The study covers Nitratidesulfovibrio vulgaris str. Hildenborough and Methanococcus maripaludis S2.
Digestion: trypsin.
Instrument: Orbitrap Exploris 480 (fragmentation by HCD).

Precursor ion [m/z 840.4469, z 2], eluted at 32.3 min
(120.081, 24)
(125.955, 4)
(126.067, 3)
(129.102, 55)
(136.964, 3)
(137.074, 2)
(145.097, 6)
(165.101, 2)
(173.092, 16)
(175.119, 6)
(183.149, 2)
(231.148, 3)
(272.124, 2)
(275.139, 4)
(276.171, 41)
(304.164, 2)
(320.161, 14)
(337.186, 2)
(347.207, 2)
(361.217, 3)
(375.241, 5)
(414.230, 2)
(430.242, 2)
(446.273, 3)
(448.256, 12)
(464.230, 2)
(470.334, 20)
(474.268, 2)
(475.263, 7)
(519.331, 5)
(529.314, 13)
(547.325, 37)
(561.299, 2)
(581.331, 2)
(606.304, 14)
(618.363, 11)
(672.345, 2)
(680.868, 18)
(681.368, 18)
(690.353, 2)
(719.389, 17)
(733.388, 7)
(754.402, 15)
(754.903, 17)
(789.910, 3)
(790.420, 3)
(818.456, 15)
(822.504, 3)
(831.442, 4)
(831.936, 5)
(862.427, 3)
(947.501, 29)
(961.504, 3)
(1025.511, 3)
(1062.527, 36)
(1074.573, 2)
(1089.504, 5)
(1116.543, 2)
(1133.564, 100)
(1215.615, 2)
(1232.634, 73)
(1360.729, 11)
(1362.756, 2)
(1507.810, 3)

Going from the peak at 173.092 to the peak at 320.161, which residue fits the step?
The difference is 147.069, which corresponds to phenylalanine (F), residue mass 147.068.

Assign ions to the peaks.
175.12 (y1); 361.22 (y3); 475.26 (y4); 606.30 (y5); 719.39 (y6); 818.46 (y7); 947.50 (y8); 1062.53 (y9); 1133.56 (y10); 1232.63 (y11); 1360.73 (y12); 680.87 (y12++); 1507.81 (y13); 754.40 (y13++); 173.09 (b2); 320.16 (b3); 448.26 (b4); 547.33 (b5); 618.36 (b6); 733.39 (b7); 862.43 (b8); 961.50 (b9); 1116.54 (y10-NH3); 1215.62 (y11-NH3); 430.24 (b4-H2O); 529.31 (b5-H2O); 145.10 (a2); 519.33 (a5); 831.44 (parent-H2O++); 831.94 (parent-NH3++); 276.17 (int. FK); 347.21 (int. AFK); 375.24 (int. FKV); 120.08 (imm(F)); 681.37 (y12++ M+1); 754.90 (y13++ M+1)

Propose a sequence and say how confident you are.
TAFKVADEVLMNSVR
Conf.: 99%

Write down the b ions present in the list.
b2, b3, b4, b5, b6, b7, b8 and b9.

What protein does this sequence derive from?
Cell division protein FtsZ (ftsZ, Q6LXB6, Methanococcus maripaludis), residues 204 to 218.

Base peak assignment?
The signal at m/z 1133.564 corresponds to y10, namely the last 10 residues (ADEVLMNSVR), charge 1+.

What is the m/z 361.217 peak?
Ion: y3. m/z: 361.217. Corresponds to the last 3 residues (SVR), charge 1+.